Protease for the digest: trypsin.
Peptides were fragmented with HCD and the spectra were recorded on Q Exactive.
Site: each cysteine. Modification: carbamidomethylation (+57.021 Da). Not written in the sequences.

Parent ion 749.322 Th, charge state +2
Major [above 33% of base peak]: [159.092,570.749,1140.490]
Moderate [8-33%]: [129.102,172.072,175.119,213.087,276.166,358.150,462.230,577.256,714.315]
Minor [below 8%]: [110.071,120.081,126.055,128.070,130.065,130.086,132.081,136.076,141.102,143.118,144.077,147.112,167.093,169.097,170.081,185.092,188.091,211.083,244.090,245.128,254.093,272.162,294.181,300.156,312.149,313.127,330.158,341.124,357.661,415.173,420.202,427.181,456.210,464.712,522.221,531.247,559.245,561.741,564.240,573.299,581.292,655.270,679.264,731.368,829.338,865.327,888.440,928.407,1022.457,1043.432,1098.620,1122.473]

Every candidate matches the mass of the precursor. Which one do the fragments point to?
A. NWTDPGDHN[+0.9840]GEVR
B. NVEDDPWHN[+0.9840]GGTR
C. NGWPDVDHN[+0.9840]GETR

The answer is C.

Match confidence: confident, 99%
Explained peaks:
175.119 → y1+
276.166 → y2+
462.230 → y4+
577.256 → y5+
714.315 → y6+
357.661 → y6++
829.338 → y7+
415.173 → y7++
928.407 → y8+
464.712 → y8++
1043.432 → y9+
522.221 → y9++
1140.490 → y10+
570.749 → y10++
172.072 → b2+
358.150 → b3+
559.245 → y5-H2O+
1122.473 → y10-H2O+
561.741 → y10-H2O++
655.270 → y11-NH3++
341.124 → b3-NH3+
144.077 → a2+
330.158 → a3+
185.092 → internal PD-CO
213.087 → internal PD
427.181 → internal PDVD
564.240 → internal PDVDH
679.264 → internal PDVDHN[+0.9840]
110.071 → Imm-H
159.092 → Imm-W